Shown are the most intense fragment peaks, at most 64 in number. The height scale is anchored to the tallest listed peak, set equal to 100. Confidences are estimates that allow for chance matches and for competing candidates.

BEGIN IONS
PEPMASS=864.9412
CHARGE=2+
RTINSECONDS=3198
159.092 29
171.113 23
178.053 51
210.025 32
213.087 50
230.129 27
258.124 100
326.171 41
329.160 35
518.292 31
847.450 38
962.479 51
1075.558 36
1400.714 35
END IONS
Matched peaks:
159.092  imm. W
213.087  int. PD
230.129  a(2)+
258.124  b(2)+
326.171  int. PDL
329.160  b(3)+
518.292  y(4)+
847.450  y(7)+
962.479  y(8)+
1075.558  y(9)+
1400.714  y(12)+
First choice: WAAPDLLDTLDELTR (0.90)
Chemical formula: C77H121N19O26
Matched intensity: 82%
Bond coverage: 6 of 14
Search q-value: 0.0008
Neutral mass: 1727.868 Da

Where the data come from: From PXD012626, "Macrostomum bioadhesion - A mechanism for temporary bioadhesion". The biological source of the sample is Macrostomum lignano. The sample: strain: DV1; material: adhesive footprints. Proteins were cut into peptides with trypsin. Acquisition details: instrument Q Exactive, fragmentation HCD.